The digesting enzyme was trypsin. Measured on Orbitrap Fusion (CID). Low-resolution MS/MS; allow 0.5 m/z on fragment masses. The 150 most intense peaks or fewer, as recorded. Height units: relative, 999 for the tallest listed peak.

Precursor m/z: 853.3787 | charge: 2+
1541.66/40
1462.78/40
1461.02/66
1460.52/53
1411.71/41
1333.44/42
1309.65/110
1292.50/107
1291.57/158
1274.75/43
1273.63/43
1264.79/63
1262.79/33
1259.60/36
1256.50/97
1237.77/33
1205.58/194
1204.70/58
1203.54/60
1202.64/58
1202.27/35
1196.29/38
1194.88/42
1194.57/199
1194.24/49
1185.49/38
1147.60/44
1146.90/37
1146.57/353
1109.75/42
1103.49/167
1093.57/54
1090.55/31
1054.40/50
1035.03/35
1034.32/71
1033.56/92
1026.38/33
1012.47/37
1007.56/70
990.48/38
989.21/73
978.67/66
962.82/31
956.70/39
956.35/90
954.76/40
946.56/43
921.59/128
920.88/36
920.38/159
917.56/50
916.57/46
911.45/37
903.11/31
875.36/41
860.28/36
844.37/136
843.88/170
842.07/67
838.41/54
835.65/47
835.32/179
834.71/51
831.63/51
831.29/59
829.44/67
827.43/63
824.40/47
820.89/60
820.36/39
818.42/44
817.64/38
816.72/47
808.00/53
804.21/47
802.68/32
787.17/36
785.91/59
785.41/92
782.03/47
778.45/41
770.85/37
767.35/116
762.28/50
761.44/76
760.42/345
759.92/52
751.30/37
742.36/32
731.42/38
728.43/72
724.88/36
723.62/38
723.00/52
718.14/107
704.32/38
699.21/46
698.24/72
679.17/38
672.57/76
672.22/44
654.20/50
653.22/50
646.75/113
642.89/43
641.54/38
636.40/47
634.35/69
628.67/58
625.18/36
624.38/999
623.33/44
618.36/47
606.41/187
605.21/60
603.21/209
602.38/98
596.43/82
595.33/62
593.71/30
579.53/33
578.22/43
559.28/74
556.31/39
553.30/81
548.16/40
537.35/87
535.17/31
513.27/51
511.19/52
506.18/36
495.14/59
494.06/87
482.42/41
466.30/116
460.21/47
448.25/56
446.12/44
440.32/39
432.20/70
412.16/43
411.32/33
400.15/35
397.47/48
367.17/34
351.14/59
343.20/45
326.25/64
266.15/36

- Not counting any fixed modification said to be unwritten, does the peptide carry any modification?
  The answer is no.

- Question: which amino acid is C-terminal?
  Lysine [K].

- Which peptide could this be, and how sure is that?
  1. EGPLDTDGASEAMADVK - very strong, 99%

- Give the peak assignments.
  432.20 → y4
634.35 → y6
1093.57 → y11
1194.57 → y12
1309.65 → y13
760.42 → y15^2
728.43 → b7
785.41 → b8
1291.57 → y13-18
266.15 → b3-18
595.33 → b6-18
767.35 → b8-18
838.41 → b9-18
1256.50 → b13-18
844.37 → precursor-18^2
1292.50 → y13-18+i

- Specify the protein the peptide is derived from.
  non-specific serine/threonine protein kinase (AB1Y20_020895, A0AB34JYS0), residues 519 to 535.

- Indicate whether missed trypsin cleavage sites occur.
  The peptide contains none.

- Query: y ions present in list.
  y4, y6, y11, y12, y13 and y15.